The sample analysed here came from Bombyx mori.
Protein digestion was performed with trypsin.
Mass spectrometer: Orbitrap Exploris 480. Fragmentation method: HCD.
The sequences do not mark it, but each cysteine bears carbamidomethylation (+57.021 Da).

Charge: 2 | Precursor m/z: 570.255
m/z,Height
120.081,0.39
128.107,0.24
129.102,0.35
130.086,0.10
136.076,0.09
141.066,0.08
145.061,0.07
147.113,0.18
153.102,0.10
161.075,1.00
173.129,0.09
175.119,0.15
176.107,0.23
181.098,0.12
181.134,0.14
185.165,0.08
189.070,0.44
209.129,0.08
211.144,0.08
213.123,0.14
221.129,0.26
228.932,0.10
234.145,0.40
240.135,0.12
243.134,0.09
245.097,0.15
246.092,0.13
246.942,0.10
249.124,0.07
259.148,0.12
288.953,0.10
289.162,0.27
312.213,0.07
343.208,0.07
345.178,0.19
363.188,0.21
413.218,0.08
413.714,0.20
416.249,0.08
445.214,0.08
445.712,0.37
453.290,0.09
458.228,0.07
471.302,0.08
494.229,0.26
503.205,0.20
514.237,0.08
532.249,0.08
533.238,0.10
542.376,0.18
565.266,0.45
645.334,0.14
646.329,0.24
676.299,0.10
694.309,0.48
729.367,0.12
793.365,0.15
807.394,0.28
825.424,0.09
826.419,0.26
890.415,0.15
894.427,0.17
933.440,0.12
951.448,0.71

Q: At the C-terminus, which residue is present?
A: K = lysine.

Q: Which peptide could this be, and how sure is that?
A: GMGSLEAMESK (confident)

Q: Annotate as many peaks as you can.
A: y1 = 147.113 | y2 = 234.145 | y3 = 363.188 | y4 = 494.229 | y5 = 565.266 | y6 = 694.309 | y7 = 807.394 | y8 = 894.427 | y9 = 951.448 | b2 = 189.070 | b3 = 246.092 | y1-H2O = 129.102 | y1-NH3 = 130.086 | y3-H2O = 345.178 | y6-H2O = 676.299 | y9-H2O = 933.440 | y10-NH3++ = 533.238 | a2 = 161.075 | internal-GS = 145.061 | internal-LE = 243.134 | internal-LEAM = 445.214

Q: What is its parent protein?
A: Inosine-5'-monophosphate dehydrogenase (A0A8R1WKZ1), residues 407 to 417.

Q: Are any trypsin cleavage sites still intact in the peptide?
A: No missed sites.

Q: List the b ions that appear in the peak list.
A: b2 and b3.